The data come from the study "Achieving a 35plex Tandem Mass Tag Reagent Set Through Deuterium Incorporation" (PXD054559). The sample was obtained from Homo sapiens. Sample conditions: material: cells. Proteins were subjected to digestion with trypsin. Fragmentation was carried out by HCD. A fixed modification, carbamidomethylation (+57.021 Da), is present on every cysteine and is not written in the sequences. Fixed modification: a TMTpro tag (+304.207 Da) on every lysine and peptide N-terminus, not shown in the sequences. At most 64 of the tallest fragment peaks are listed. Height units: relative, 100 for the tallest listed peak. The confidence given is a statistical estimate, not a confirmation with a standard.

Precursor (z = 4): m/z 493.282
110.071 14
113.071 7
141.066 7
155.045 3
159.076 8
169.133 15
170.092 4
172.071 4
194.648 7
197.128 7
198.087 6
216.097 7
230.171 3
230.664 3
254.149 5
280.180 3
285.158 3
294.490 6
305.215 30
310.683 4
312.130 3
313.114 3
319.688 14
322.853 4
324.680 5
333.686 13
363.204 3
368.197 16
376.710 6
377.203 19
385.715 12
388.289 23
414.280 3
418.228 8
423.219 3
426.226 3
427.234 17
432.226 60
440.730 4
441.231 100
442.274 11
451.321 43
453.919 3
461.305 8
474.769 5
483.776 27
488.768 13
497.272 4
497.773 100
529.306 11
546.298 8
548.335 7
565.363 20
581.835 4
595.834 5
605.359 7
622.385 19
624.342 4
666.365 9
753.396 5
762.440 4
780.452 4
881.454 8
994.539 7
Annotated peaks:
451.32: y1 +K
565.36: y2 +N
622.39: y3 +G
780.45: y5 +GT
442.27: b1 +H
529.31: b2 +S
666.37: b3 +H
333.69: b3²⁺
753.40: b4 +S
377.20: b4²⁺
881.45: b5 +Q
441.23: b5²⁺
294.49: b5³⁺
994.54: b6 +L
497.77: b6²⁺
546.30: b7²⁺ +P
595.83: b8²⁺ +V
624.34: b9²⁺ +G
548.34: y2-NH3
605.36: y3-NH3
762.44: y5-H2O
324.68: b3-H2O²⁺
368.20: b4-H2O²⁺
432.23: b5-H2O²⁺
488.77: b6-H2O²⁺
414.28: a1
141.07: int. GT-H2O
159.08: int. GT
169.13: int. PV-CO
172.07: int. GN
197.13: int. PV
198.09: int. SQ-H2O
216.10: int. SQ
254.15: int. PVG
312.13: int. SHS
110.07: imm(H)
305.22: intact tag
ID: HSHSQLPVGTGNK
Probability: 99%
Competing matches: none
Modified residues: only the fixed ones; Chemical formula: C73[13C]14H142N22[15N]4O25; Calculated monoisotopic mass: 1969.0991 Da; Intensity explained: 76%; From protein: Cyclin-T1 (CCNT1, O60563); Location: 528-540; Organism: Homo sapiens; Observed mass: 1969.099 Da; Order not shown by the fragments: none